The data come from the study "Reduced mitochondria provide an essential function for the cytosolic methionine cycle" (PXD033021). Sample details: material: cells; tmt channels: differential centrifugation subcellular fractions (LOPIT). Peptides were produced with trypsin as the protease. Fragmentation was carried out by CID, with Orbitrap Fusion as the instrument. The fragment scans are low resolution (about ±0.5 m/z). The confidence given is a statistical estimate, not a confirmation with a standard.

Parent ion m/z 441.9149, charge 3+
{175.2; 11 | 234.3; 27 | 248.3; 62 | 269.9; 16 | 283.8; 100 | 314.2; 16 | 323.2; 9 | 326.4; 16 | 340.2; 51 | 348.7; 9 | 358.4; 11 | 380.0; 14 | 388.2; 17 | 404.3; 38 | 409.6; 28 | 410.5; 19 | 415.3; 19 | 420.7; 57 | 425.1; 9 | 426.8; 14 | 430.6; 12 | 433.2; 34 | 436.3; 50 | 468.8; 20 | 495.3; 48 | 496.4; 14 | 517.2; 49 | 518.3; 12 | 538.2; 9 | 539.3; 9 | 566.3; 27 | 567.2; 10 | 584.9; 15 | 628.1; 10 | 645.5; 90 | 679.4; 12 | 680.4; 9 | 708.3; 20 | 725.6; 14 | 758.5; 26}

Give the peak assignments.
| m/z | ion |
|---|---|
| 175.2 | y1 |
| 388.2 | y3 |
| 517.2 | y4 |
| 645.5 | y5 |
| 758.5 | y6 |
| 380.0 | y6 2+ |
| 415.3 | y7 2+ |
| 495.3 | b2 |
| 248.3 | b2 2+ |
| 566.3 | b3 |
| 283.8 | b3 2+ |
| 679.4 | b4 |
| 340.2 | b4 2+ |
| 404.3 | b5 2+ |
| 468.8 | b6 2+ |
| 323.2 | y5 2+ or y8 3+ |
| 436.3 | precursor-H2O 3+ |
| 496.4 | b2 isotope |
| 567.2 | b3 isotope |

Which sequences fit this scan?
(tmt)-QHALQEVNR
Estimated probability: 0.99